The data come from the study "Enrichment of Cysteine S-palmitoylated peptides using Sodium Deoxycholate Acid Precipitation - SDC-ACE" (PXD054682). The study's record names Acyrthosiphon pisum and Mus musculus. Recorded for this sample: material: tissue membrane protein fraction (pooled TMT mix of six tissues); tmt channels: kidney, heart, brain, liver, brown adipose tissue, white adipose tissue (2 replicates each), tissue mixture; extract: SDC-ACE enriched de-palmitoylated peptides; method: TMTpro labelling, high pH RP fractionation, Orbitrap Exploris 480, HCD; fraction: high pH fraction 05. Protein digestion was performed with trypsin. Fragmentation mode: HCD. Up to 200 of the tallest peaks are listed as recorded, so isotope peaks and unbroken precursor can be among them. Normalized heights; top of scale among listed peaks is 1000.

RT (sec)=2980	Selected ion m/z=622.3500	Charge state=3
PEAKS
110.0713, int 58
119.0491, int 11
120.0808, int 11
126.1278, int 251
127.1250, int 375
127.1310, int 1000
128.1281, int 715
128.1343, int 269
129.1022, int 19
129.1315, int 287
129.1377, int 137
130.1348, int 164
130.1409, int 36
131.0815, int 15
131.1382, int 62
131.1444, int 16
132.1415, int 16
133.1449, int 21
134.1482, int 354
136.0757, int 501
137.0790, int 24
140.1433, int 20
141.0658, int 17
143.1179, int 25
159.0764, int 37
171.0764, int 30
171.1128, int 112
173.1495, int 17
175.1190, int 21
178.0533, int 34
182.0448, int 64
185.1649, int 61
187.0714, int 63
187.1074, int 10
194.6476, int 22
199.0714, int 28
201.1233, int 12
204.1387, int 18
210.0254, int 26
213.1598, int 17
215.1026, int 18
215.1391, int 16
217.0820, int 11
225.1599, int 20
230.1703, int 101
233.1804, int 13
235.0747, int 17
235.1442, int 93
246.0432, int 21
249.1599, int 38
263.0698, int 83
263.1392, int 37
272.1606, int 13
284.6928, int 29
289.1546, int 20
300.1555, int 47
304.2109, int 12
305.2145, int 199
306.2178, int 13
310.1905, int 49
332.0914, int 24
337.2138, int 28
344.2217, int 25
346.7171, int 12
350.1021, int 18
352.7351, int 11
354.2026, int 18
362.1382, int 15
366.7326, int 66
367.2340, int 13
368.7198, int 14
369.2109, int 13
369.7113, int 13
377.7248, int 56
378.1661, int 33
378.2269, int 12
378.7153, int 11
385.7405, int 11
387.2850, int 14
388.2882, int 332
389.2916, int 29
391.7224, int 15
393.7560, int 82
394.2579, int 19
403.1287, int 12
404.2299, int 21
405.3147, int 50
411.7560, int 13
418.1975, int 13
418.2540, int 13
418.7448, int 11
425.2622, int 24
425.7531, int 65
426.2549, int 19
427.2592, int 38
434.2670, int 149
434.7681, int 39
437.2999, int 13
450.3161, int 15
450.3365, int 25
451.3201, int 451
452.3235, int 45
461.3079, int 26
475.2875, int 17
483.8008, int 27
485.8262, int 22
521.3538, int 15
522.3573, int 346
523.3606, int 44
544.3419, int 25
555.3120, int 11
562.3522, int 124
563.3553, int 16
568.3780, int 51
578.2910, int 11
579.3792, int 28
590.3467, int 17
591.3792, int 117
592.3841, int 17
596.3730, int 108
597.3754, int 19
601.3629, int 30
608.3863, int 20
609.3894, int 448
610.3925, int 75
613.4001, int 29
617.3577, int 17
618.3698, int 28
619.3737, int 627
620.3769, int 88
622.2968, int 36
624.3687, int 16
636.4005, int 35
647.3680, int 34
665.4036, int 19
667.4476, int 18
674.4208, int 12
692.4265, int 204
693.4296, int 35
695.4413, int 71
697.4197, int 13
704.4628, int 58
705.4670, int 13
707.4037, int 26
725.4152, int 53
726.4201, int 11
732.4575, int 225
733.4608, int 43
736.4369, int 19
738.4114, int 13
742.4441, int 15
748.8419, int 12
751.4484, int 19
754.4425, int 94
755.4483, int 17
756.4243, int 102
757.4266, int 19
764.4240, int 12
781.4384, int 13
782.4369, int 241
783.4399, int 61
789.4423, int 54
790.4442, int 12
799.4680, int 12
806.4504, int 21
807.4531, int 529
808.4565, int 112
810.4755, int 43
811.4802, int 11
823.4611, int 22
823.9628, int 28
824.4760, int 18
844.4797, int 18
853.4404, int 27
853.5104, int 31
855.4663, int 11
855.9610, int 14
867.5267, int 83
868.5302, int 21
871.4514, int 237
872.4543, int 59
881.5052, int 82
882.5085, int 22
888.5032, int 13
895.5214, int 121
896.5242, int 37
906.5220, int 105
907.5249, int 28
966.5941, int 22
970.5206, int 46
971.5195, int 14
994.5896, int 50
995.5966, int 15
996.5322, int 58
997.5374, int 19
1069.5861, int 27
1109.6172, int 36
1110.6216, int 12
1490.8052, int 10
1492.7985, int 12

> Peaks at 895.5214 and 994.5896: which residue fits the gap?
Observed 99.0682, residue mass 99.0684, matched to valine (V).

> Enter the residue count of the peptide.
Peptide length = 11 residues.

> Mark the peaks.
y(1)+ (451.3201), y(2)+ (522.3573), y(3)+ (609.3894), y(4)+ (756.4243), y(4)++ (378.7153), y(5)+ (871.4514), y(6)+ (970.5206), b(2)+ (171.1128), b(3)+ (300.1555), b(4)+ (732.4575), b(4)++ (366.7326), b(5)+ (895.5214), b(6)+ (994.5896), b(7)+ (1109.6172), b(7)++ (555.3120), y(3)-H2O+ (591.3792), y(4)-CH4SO+ (692.4265), y(4)-H2O+ (738.4114), y(4)-CH4SO++ (346.7171), y(5)-CH4SO+ (807.4531), y(5)-H2O+ (853.4404), y(6)-CH4SO+ (906.5220), y(7)-CH4SO+ (1069.5861), a(2)+ (143.1179), a(3)+ (272.1606), a(4)+ (704.4628), a(5)+ (867.5267), a(6)+ (966.5941), internal DM(ox)S-H2O (332.0914), internal DM(ox)S (350.1021), internal VDM(ox) (362.1382), internal YVD (378.1661), internal GEK(tmtpro)-H2O (601.3629), internal GEK(tmtpro) (619.3737), internal K(tmtpro)YV (695.4413), internal EK(tmtpro)Y-H2O (707.4037), internal EK(tmtpro)Y (725.4152), internal GEK(tmtpro)Y (782.4369), Y immonium (136.0757), cleaved tag (305.2145), tag reporter (126.1278), tag reporter (127.1250), tag reporter (127.1310), tag reporter (128.1281), tag reporter (128.1343), tag reporter (129.1315), tag reporter (129.1377), tag reporter (130.1348), tag reporter (130.1409), tag reporter (131.1382), tag reporter (131.1444), tag reporter (132.1415), tag reporter (133.1449), tag reporter (134.1482), Y immonium 13C (137.0790), cleaved tag 13C (306.2178), b(4)++ 13C (367.2340), y(1)+ 13C (452.3235), y(2)+ 13C (523.3606), y(3)-H2O+ 13C (592.3841), y(3)+ 13C (610.3925), internal GEK(tmtpro) 13C (620.3769), y(4)-CH4SO+ 13C (693.4296), a(4)+ 13C (705.4670), internal EK(tmtpro)Y 13C (726.4201), b(4)+ 13C (733.4608), y(4)+ 13C (757.4266), internal GEK(tmtpro)Y 13C (783.4399), y(5)-CH4SO+ 13C (808.4565), a(5)+ 13C (868.5302), y(5)+ 13C (872.4543), b(5)+ 13C (896.5242), y(6)-CH4SO+ 13C (907.5249), y(6)+ 13C (971.5195), b(6)+ 13C (995.5966), b(7)+ 13C (1110.6216)

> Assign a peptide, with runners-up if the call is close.
IGEK(tmtpro)YVDM(ox)SAK(tmtpro) - 0.99